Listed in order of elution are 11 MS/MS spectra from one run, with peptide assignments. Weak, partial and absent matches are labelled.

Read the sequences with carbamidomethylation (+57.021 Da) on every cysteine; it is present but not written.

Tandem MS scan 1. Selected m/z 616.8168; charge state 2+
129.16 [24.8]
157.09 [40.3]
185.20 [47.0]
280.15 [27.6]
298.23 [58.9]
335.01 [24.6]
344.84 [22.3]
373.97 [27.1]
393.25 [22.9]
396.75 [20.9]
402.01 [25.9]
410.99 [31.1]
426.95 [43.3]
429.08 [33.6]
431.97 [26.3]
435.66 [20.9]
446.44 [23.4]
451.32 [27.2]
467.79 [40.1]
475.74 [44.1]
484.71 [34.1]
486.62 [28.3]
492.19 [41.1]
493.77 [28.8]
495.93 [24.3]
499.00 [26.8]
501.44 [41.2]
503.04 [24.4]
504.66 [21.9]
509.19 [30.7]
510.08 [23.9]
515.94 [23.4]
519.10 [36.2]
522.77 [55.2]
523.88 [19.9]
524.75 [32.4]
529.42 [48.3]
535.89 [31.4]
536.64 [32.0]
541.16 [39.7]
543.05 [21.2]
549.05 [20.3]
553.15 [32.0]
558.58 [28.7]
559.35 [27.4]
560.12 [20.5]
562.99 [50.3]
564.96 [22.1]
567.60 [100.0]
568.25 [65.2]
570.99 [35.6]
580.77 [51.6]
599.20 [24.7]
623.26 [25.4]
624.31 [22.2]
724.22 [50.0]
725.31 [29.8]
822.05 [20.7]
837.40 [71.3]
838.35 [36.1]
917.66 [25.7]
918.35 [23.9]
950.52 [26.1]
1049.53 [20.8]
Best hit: SPLLTNHRS[+79.9663]K (80%); else SPLLT[+79.9663]NHRSK (5%)
Assignments for the leading candidate:
129.16 [24.8] y(1)-H2O
157.09 [40.3] a(2)
185.20 [47.0] b(2)
280.15 [27.6] b(3)-H2O
298.23 [58.9] b(3)
335.01 [24.6] ?
344.84 [22.3] ?
373.97 [27.1] ?
393.25 [22.9] b(4)-H2O
396.75 [20.9] ?
402.01 [25.9] ?
410.99 [31.1] ?
426.95 [43.3] ?
429.08 [33.6] ?
431.97 [26.3] ?
435.66 [20.9] ?
446.44 [23.4] ?
451.32 [27.2] ?
467.79 [40.1] ?
475.74 [44.1] ?
484.71 [34.1] ?
486.62 [28.3] ?
492.19 [41.1] ?
493.77 [28.8] ?
495.93 [24.3] ?
499.00 [26.8] ?
501.44 [41.2] ?
503.04 [24.4] ?
504.66 [21.9] ?
509.19 [30.7] y(4)-H3PO4
510.08 [23.9] ?
515.94 [23.4] ?
519.10 [36.2] ?
522.77 [55.2] ?
523.88 [19.9] ?
524.75 [32.4] ?
529.42 [48.3] ?
535.89 [31.4] ?
536.64 [32.0] ?
541.16 [39.7] ?
543.05 [21.2] ?
549.05 [20.3] ?
553.15 [32.0] ?
558.58 [28.7] ?
559.35 [27.4] ?
560.12 [20.5] ?
562.99 [50.3] ?
564.96 [22.1] ?
567.60 [100.0] precursor-H3PO4^2+
568.25 [65.2] ?
570.99 [35.6] ?
580.77 [51.6] ?
599.20 [24.7] ?
623.26 [25.4] y(5)-H3PO4
624.31 [22.2] ?
724.22 [50.0] ?
725.31 [29.8] ?
822.05 [20.7] ?
837.40 [71.3] y(7)-H3PO4
838.35 [36.1] y(7)-H3PO4 iso1
917.66 [25.7] ?
918.35 [23.9] y(7)-NH3
950.52 [26.1] y(8)-H3PO4
1049.53 [20.8] ?

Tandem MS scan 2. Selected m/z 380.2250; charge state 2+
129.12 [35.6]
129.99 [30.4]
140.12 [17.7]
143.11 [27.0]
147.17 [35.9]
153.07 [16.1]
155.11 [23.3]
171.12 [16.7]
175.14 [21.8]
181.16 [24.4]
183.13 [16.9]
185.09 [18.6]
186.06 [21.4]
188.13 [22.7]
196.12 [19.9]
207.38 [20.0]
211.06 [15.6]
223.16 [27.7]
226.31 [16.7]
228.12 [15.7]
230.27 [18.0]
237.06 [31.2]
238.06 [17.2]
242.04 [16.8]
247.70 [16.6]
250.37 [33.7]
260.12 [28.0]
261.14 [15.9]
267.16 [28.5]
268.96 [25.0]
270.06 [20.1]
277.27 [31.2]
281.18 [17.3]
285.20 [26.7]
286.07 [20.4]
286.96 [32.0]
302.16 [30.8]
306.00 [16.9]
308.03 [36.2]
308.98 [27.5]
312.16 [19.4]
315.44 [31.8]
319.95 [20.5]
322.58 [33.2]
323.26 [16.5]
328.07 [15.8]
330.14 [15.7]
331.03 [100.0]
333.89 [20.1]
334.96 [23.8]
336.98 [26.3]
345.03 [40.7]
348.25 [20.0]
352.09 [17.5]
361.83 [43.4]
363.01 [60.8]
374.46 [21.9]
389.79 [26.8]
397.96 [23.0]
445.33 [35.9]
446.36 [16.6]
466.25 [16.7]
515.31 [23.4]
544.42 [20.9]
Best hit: NTVANLK (80%)
Assignments:
129.12 [35.6] y(1)-H2O
129.99 [30.4] ?
140.12 [17.7] ?
143.11 [27.0] ?
147.17 [35.9] y(1)
153.07 [16.1] ?
155.11 [23.3] ?
171.12 [16.7] ?
175.14 [21.8] ?
181.16 [24.4] ?
183.13 [16.9] ?
185.09 [18.6] ?
186.06 [21.4] ?
188.13 [22.7] a(2)
196.12 [19.9] ?
207.38 [20.0] ?
211.06 [15.6] ?
223.16 [27.7] ?
226.31 [16.7] ?
228.12 [15.7] ?
230.27 [18.0] ?
237.06 [31.2] ?
238.06 [17.2] ?
242.04 [16.8] ?
247.70 [16.6] ?
250.37 [33.7] ?
260.12 [28.0] y(2)
261.14 [15.9] ?
267.16 [28.5] ?
268.96 [25.0] ?
270.06 [20.1] ?
277.27 [31.2] ?
281.18 [17.3] ?
285.20 [26.7] ?
286.07 [20.4] ?
286.96 [32.0] ?
302.16 [30.8] ?
306.00 [16.9] ?
308.03 [36.2] ?
308.98 [27.5] ?
312.16 [19.4] ?
315.44 [31.8] b(3)
319.95 [20.5] ?
322.58 [33.2] ?
323.26 [16.5] ?
328.07 [15.8] ?
330.14 [15.7] ?
331.03 [100.0] ?
333.89 [20.1] ?
334.96 [23.8] ?
336.98 [26.3] ?
345.03 [40.7] ?
348.25 [20.0] ?
352.09 [17.5] ?
361.83 [43.4] ?
363.01 [60.8] ?
374.46 [21.9] y(3)
389.79 [26.8] ?
397.96 [23.0] ?
445.33 [35.9] y(4)
446.36 [16.6] ?
466.25 [16.7] ?
515.31 [23.4] ?
544.42 [20.9] y(5)

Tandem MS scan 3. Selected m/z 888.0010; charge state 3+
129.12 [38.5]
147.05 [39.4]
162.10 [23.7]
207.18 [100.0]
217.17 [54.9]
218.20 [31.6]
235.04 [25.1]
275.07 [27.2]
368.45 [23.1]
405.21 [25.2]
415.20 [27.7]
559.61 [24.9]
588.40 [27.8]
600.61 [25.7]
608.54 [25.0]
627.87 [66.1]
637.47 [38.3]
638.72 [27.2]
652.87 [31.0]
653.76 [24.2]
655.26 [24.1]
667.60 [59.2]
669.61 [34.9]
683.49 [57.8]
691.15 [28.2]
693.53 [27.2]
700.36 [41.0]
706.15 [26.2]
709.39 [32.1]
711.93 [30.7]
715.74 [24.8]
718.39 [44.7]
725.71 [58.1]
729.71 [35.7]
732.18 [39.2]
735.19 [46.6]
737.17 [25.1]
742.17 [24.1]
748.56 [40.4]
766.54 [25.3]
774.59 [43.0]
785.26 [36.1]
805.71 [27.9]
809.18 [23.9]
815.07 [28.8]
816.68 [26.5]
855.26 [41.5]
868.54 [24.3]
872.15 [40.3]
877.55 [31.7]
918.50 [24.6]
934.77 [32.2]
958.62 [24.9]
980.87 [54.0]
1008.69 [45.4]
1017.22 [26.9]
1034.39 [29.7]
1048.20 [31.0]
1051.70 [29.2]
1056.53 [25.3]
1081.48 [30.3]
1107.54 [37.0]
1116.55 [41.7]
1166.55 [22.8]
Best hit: unknown

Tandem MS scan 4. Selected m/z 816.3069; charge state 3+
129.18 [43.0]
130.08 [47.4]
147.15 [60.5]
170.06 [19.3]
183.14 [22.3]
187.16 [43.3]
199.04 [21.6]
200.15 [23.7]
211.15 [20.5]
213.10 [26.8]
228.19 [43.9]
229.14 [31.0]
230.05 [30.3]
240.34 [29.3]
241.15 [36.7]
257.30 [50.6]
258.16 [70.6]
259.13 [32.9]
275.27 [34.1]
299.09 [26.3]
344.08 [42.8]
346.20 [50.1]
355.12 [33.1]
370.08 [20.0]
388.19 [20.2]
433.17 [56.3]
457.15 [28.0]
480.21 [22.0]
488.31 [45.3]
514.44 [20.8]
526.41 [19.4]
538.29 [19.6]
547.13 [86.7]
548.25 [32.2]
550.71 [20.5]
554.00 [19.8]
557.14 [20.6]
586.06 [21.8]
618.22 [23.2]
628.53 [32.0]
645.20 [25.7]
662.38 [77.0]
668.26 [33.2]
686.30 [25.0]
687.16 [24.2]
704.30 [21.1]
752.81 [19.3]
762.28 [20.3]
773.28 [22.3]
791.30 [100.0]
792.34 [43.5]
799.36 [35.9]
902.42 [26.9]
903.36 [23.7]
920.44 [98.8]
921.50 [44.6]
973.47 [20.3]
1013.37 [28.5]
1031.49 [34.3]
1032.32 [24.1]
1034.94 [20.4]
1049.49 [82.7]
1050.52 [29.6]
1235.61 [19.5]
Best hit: no reliable match

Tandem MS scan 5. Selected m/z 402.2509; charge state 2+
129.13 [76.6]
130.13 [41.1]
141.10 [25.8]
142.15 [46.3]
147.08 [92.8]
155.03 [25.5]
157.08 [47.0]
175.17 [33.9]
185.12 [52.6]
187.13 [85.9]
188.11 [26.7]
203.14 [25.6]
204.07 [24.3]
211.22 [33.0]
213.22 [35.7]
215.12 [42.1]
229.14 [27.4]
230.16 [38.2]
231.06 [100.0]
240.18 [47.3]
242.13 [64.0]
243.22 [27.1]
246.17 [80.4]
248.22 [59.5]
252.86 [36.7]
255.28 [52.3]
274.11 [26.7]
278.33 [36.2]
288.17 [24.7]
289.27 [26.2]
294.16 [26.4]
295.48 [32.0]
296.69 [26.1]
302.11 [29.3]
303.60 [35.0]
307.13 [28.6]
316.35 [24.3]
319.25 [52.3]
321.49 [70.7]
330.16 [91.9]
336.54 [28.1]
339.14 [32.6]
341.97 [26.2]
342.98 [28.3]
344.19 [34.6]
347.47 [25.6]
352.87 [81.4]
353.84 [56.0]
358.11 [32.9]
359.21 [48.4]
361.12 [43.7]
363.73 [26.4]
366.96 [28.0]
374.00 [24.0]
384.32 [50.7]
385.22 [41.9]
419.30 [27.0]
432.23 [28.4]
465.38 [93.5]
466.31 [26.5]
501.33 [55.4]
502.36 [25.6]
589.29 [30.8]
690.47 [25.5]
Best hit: ITEVITK (75%); else LDTIITK (15%)
Assignments for the leading candidate:
129.13 [76.6] y(1)-H2O
130.13 [41.1] ?
141.10 [25.8] ?
142.15 [46.3] ?
147.08 [92.8] y(1)
155.03 [25.5] ?
157.08 [47.0] ?
175.17 [33.9] ?
185.12 [52.6] ?
187.13 [85.9] a(2)
188.11 [26.7] ?
203.14 [25.6] ?
204.07 [24.3] ?
211.22 [33.0] ?
213.22 [35.7] ?
215.12 [42.1] b(2)
229.14 [27.4] ?
230.16 [38.2] ?
231.06 [100.0] ?
240.18 [47.3] ?
242.13 [64.0] ?
243.22 [27.1] ?
246.17 [80.4] ?
248.22 [59.5] y(2)
252.86 [36.7] ?
255.28 [52.3] ?
274.11 [26.7] ?
278.33 [36.2] ?
288.17 [24.7] ?
289.27 [26.2] ?
294.16 [26.4] ?
295.48 [32.0] ?
296.69 [26.1] ?
302.11 [29.3] ?
303.60 [35.0] ?
307.13 [28.6] ?
316.35 [24.3] a(3)
319.25 [52.3] ?
321.49 [70.7] ?
330.16 [91.9] ?
336.54 [28.1] ?
339.14 [32.6] ?
341.97 [26.2] ?
342.98 [28.3] ?
344.19 [34.6] b(3)
347.47 [25.6] ?
352.87 [81.4] ?
353.84 [56.0] ?
358.11 [32.9] ?
359.21 [48.4] ?
361.12 [43.7] y(3)
363.73 [26.4] ?
366.96 [28.0] ?
374.00 [24.0] ?
384.32 [50.7] ?
385.22 [41.9] ?
419.30 [27.0] ?
432.23 [28.4] ?
465.38 [93.5] ?
466.31 [26.5] ?
501.33 [55.4] ?
502.36 [25.6] ?
589.29 [30.8] y(5)
690.47 [25.5] y(6)

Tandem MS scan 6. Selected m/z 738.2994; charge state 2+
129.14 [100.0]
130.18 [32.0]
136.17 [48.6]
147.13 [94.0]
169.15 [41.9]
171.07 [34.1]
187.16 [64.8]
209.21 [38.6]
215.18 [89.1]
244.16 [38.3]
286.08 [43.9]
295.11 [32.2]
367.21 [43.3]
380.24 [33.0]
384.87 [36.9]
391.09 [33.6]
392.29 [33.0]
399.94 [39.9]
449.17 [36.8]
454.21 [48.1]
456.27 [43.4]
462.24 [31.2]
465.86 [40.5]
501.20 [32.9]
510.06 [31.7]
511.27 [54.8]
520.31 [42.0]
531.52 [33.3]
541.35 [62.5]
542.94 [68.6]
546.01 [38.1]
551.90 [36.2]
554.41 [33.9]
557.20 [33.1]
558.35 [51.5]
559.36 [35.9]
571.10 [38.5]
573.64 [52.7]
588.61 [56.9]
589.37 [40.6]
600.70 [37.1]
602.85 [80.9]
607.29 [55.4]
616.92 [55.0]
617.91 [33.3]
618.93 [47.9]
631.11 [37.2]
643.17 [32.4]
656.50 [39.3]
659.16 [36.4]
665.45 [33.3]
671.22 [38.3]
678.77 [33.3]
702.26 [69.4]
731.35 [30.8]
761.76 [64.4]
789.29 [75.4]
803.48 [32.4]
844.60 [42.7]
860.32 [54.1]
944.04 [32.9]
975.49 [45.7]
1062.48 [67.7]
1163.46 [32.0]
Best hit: VDTSDAS[+79.9663]LSEDEK (95%)
Assignments:
129.14 [100.0] y(1)-H2O
130.18 [32.0] ?
136.17 [48.6] ?
147.13 [94.0] y(1)
169.15 [41.9] ?
171.07 [34.1] ?
187.16 [64.8] a(2)
209.21 [38.6] ?
215.18 [89.1] b(2)
244.16 [38.3] ?
286.08 [43.9] ?
295.11 [32.2] ?
367.21 [43.3] ?
380.24 [33.0] ?
384.87 [36.9] ?
391.09 [33.6] y(3)
392.29 [33.0] ?
399.94 [39.9] ?
449.17 [36.8] ?
454.21 [48.1] ?
456.27 [43.4] ?
462.24 [31.2] ?
465.86 [40.5] ?
501.20 [32.9] ?
510.06 [31.7] ?
511.27 [54.8] ?
520.31 [42.0] y(4)
531.52 [33.3] ?
541.35 [62.5] ?
542.94 [68.6] ?
546.01 [38.1] ?
551.90 [36.2] ?
554.41 [33.9] ?
557.20 [33.1] ?
558.35 [51.5] ?
559.36 [35.9] ?
571.10 [38.5] ?
573.64 [52.7] ?
588.61 [56.9] ?
589.37 [40.6] ?
600.70 [37.1] ?
602.85 [80.9] ?
607.29 [55.4] y(5)
616.92 [55.0] ?
617.91 [33.3] ?
618.93 [47.9] ?
631.11 [37.2] ?
643.17 [32.4] ?
656.50 [39.3] ?
659.16 [36.4] ?
665.45 [33.3] ?
671.22 [38.3] ?
678.77 [33.3] ?
702.26 [69.4] ?
731.35 [30.8] ?
761.76 [64.4] ?
789.29 [75.4] y(7)-H3PO4
803.48 [32.4] ?
844.60 [42.7] ?
860.32 [54.1] y(8)-H3PO4
944.04 [32.9] ?
975.49 [45.7] y(9)-H3PO4
1062.48 [67.7] y(10)-H3PO4
1163.46 [32.0] y(11)-H3PO4

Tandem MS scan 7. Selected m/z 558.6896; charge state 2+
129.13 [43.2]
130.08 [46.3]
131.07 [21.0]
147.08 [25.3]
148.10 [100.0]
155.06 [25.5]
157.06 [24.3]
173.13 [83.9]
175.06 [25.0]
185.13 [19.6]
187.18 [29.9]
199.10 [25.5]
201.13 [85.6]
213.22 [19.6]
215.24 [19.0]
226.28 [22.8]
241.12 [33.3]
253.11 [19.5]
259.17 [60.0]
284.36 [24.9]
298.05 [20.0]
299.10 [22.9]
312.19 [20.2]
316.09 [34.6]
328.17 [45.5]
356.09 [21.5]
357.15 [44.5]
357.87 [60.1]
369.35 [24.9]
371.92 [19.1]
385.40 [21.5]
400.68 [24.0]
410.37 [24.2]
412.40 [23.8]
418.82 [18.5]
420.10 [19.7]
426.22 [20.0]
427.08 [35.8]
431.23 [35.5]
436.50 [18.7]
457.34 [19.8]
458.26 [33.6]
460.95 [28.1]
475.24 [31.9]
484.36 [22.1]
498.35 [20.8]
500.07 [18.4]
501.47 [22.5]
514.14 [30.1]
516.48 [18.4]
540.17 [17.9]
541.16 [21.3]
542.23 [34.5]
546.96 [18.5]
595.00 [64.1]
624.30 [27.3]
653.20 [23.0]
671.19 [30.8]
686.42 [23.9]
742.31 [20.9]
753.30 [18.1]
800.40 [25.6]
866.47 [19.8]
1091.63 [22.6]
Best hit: AEDDIS[+79.9663]EEE (95%)
Assignments:
129.13 [43.2] ?
130.08 [46.3] ?
131.07 [21.0] ?
147.08 [25.3] ?
148.10 [100.0] y(1)
155.06 [25.5] ?
157.06 [24.3] ?
173.13 [83.9] a(2)
175.06 [25.0] ?
185.13 [19.6] ?
187.18 [29.9] ?
199.10 [25.5] ?
201.13 [85.6] b(2)
213.22 [19.6] ?
215.24 [19.0] ?
226.28 [22.8] ?
241.12 [33.3] ?
253.11 [19.5] ?
259.17 [60.0] ?
284.36 [24.9] ?
298.05 [20.0] b(3)-H2O
299.10 [22.9] ?
312.19 [20.2] ?
316.09 [34.6] b(3)
328.17 [45.5] ?
356.09 [21.5] ?
357.15 [44.5] ?
357.87 [60.1] ?
369.35 [24.9] ?
371.92 [19.1] ?
385.40 [21.5] ?
400.68 [24.0] ?
410.37 [24.2] ?
412.40 [23.8] ?
418.82 [18.5] ?
420.10 [19.7] ?
426.22 [20.0] ?
427.08 [35.8] ?
431.23 [35.5] b(4)
436.50 [18.7] ?
457.34 [19.8] ?
458.26 [33.6] ?
460.95 [28.1] ?
475.24 [31.9] y(4)-H3PO4
484.36 [22.1] ?
498.35 [20.8] ?
500.07 [18.4] ?
501.47 [22.5] ?
514.14 [30.1] ?
516.48 [18.4] ?
540.17 [17.9] ?
541.16 [21.3] ?
542.23 [34.5] ?
546.96 [18.5] ?
595.00 [64.1] ?
624.30 [27.3] ?
653.20 [23.0] ?
671.19 [30.8] ?
686.42 [23.9] y(5)
742.31 [20.9] b(7)-H3PO4
753.30 [18.1] ?
800.40 [25.6] ?
866.47 [19.8] ?
1091.63 [22.6] ?

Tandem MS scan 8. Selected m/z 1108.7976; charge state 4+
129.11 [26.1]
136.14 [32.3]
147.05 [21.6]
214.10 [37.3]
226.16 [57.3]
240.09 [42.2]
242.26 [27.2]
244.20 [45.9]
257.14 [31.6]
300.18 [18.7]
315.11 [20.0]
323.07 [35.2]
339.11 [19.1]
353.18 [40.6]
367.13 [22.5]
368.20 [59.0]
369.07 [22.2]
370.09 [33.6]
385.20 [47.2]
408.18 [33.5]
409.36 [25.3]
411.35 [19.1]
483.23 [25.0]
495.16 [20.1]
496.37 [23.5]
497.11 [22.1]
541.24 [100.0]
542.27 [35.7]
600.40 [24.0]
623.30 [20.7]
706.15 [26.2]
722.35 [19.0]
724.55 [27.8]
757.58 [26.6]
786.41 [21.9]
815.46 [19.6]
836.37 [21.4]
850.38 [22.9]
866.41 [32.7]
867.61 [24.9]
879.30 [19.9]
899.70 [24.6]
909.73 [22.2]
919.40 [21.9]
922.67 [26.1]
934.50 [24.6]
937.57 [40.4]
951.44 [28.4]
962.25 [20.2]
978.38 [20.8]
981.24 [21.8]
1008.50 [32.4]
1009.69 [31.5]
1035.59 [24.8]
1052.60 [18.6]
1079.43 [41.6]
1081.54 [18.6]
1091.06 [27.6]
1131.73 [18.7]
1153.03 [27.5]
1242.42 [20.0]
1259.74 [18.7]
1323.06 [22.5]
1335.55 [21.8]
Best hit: not identified

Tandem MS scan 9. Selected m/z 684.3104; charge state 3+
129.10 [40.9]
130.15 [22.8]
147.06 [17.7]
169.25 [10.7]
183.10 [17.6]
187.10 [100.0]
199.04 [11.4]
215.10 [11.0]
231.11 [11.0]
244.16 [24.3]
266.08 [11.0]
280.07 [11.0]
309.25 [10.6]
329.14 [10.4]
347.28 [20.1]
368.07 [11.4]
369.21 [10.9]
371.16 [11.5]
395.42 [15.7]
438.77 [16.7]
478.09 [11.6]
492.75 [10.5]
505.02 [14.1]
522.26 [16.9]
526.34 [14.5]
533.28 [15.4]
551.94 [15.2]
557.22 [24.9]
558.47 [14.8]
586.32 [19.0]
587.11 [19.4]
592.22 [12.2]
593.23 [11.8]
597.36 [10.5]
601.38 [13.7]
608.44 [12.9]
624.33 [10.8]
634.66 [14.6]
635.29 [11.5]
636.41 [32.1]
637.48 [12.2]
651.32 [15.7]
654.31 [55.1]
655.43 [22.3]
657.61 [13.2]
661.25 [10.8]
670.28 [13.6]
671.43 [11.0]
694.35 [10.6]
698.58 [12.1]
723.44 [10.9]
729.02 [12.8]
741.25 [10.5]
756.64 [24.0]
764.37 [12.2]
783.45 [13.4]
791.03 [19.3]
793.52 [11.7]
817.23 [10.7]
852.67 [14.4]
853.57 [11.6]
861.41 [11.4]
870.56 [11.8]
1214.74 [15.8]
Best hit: DVNNDKDDGQS[+79.9663]EPPLSIK (99%)
Assignments:
129.10 [40.9] y(1)-H2O
130.15 [22.8] ?
147.06 [17.7] y(1)
169.25 [10.7] ?
183.10 [17.6] ?
187.10 [100.0] a(2)
199.04 [11.4] ?
215.10 [11.0] b(2)
231.11 [11.0] ?
244.16 [24.3] ?
266.08 [11.0] ?
280.07 [11.0] ?
309.25 [10.6] ?
329.14 [10.4] b(3)
347.28 [20.1] y(3)
368.07 [11.4] ?
369.21 [10.9] ?
371.16 [11.5] ?
395.42 [15.7] ?
438.77 [16.7] ?
478.09 [11.6] ?
492.75 [10.5] ?
505.02 [14.1] ?
522.26 [16.9] ?
526.34 [14.5] ?
533.28 [15.4] ?
551.94 [15.2] ?
557.22 [24.9] y(5)
558.47 [14.8] ?
586.32 [19.0] ?
587.11 [19.4] ?
592.22 [12.2] ?
593.23 [11.8] ?
597.36 [10.5] ?
601.38 [13.7] ?
608.44 [12.9] ?
624.33 [10.8] ?
634.66 [14.6] ?
635.29 [11.5] ?
636.41 [32.1] y(6)-H2O
637.48 [12.2] y(6)-H2O iso1
651.32 [15.7] ?
654.31 [55.1] y(6)
655.43 [22.3] y(6) iso1
657.61 [13.2] ?
661.25 [10.8] ?
670.28 [13.6] ?
671.43 [11.0] ?
694.35 [10.6] ?
698.58 [12.1] ?
723.44 [10.9] ?
729.02 [12.8] ?
741.25 [10.5] ?
756.64 [24.0] ?
764.37 [12.2] ?
783.45 [13.4] y(7)
791.03 [19.3] ?
793.52 [11.7] ?
817.23 [10.7] ?
852.67 [14.4] ?
853.57 [11.6] ?
861.41 [11.4] ?
870.56 [11.8] ?
1214.74 [15.8] ?

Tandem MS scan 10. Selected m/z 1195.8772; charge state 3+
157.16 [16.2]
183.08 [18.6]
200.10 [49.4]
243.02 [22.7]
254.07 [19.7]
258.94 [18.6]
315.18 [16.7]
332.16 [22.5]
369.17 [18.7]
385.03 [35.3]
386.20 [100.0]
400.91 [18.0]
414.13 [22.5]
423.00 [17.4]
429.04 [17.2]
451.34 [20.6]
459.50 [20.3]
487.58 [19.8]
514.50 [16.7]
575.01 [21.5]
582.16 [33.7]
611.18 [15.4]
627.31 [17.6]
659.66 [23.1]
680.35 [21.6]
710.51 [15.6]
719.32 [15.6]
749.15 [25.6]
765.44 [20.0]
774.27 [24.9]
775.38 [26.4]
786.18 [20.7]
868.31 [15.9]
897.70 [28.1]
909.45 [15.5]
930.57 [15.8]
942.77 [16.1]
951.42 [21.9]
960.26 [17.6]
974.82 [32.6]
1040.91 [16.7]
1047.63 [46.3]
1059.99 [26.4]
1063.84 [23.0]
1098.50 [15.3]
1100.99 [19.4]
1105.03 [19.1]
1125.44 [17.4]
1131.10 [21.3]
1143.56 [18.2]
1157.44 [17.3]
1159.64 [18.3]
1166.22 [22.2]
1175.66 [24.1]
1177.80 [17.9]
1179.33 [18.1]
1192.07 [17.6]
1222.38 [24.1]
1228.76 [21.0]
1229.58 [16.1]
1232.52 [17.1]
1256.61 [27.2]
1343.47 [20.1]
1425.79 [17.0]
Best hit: NKVEGEENENIPSNDPAYCSYQGTDFQIPNR (90%)
Assignments:
157.16 [16.2] y(1)-H2O
183.08 [18.6] ?
200.10 [49.4] ?
243.02 [22.7] b(2)
254.07 [19.7] ?
258.94 [18.6] ?
315.18 [16.7] ?
332.16 [22.5] ?
369.17 [18.7] y(3)-NH3
385.03 [35.3] ?
386.20 [100.0] y(3)
400.91 [18.0] ?
414.13 [22.5] ?
423.00 [17.4] ?
429.04 [17.2] ?
451.34 [20.6] ?
459.50 [20.3] ?
487.58 [19.8] ?
514.50 [16.7] ?
575.01 [21.5] ?
582.16 [33.7] ?
611.18 [15.4] ?
627.31 [17.6] y(5)
659.66 [23.1] ?
680.35 [21.6] ?
710.51 [15.6] ?
719.32 [15.6] ?
749.15 [25.6] ?
765.44 [20.0] ?
774.27 [24.9] y(6)
775.38 [26.4] ?
786.18 [20.7] b(7)
868.31 [15.9] ?
897.70 [28.1] ?
909.45 [15.5] ?
930.57 [15.8] ?
942.77 [16.1] ?
951.42 [21.9] ?
960.26 [17.6] ?
974.82 [32.6] ?
1040.91 [16.7] ?
1047.63 [46.3] y(9)
1059.99 [26.4] ?
1063.84 [23.0] ?
1098.50 [15.3] ?
1100.99 [19.4] ?
1105.03 [19.1] ?
1125.44 [17.4] b(10)-H2O
1131.10 [21.3] ?
1143.56 [18.2] b(10)
1157.44 [17.3] ?
1159.64 [18.3] ?
1166.22 [22.2] ?
1175.66 [24.1] y(10)
1177.80 [17.9] ?
1179.33 [18.1] ?
1192.07 [17.6] ?
1222.38 [24.1] y(21)^2+
1228.76 [21.0] ?
1229.58 [16.1] ?
1232.52 [17.1] ?
1256.61 [27.2] b(11)
1343.47 [20.1] y(23)^2+
1425.79 [17.0] y(12)

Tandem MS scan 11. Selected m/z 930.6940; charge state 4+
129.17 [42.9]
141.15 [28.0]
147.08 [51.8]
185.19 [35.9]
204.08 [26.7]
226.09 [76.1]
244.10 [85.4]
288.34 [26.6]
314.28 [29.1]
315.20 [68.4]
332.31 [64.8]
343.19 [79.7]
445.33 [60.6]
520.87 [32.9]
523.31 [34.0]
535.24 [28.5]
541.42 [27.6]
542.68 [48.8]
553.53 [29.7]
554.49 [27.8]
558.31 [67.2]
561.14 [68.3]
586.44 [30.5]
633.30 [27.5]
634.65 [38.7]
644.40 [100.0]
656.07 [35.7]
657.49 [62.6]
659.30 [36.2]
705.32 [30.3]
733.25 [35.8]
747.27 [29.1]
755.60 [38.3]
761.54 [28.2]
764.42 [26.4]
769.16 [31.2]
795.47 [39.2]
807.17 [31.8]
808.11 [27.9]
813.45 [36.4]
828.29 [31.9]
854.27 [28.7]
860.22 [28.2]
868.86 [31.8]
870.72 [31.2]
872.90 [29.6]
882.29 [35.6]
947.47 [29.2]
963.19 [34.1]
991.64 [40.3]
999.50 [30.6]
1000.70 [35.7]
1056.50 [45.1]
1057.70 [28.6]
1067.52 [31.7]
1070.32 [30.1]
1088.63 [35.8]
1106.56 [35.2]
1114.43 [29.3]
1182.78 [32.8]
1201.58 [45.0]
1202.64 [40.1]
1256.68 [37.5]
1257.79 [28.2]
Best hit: SSS[+79.9663]VPSSTNSHNLQNENSNEGNVSLDNGLVLIQGK (25%); else SS[+79.9663]SVPSSTNSHNLQNENSNEGNVSLDNGLVLIQGK (20%); else S[+79.9663]SSVPSSTNSHNLQNENSNEGNVSLDNGLVLIQGK (20%); else SSSVPSSTNS[+79.9663]HNLQNENSNEGNVSLDNGLVLIQGK (10%)
Assignments for the leading candidate:
129.17 [42.9] y(1)-H2O
141.15 [28.0] ?
147.08 [51.8] y(1)
185.19 [35.9] ?
204.08 [26.7] y(2)
226.09 [76.1] ?
244.10 [85.4] b(3)-H3PO4
288.34 [26.6] ?
314.28 [29.1] y(3)-H2O or a(3)
315.20 [68.4] ?
332.31 [64.8] y(3)
343.19 [79.7] b(4)-H3PO4
445.33 [60.6] y(4)
520.87 [32.9] ?
523.31 [34.0] ?
535.24 [28.5] ?
541.42 [27.6] y(5)-NH3
542.68 [48.8] ?
553.53 [29.7] ?
554.49 [27.8] ?
558.31 [67.2] y(5)
561.14 [68.3] ?
586.44 [30.5] ?
633.30 [27.5] b(12)^2+
634.65 [38.7] ?
644.40 [100.0] ?
656.07 [35.7] ?
657.49 [62.6] y(6)
659.30 [36.2] ?
705.32 [30.3] ?
733.25 [35.8] ?
747.27 [29.1] ?
755.60 [38.3] ?
761.54 [28.2] ?
764.42 [26.4] y(15)^2+
769.16 [31.2] ?
795.47 [39.2] ?
807.17 [31.8] ?
808.11 [27.9] ?
813.45 [36.4] b(8)
828.29 [31.9] ?
854.27 [28.7] ?
860.22 [28.2] ?
868.86 [31.8] ?
870.72 [31.2] ?
872.90 [29.6] ?
882.29 [35.6] ?
947.47 [29.2] ?
963.19 [34.1] ?
991.64 [40.3] ?
999.50 [30.6] ?
1000.70 [35.7] ?
1056.50 [45.1] y(10)
1057.70 [28.6] ?
1067.52 [31.7] ?
1070.32 [30.1] ?
1088.63 [35.8] ?
1106.56 [35.2] ?
1114.43 [29.3] ?
1182.78 [32.8] y(33)^3+ or b(22)^2+
1201.58 [45.0] ?
1202.64 [40.1] ?
1256.68 [37.5] y(12)
1257.79 [28.2] y(12) iso1

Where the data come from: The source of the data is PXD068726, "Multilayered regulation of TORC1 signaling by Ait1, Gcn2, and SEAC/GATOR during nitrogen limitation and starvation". Sample organism: Saccharomyces cerevisiae. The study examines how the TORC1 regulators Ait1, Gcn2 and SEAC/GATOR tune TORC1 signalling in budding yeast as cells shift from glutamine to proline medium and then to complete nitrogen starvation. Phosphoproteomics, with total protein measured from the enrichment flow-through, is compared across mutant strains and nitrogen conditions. The peptides come from proteins digested with trypsin. Tandem mass spectra were obtained on Orbitrap Fusion Lumos. Fragment masses are of low resolution, good to about 0.5 m/z.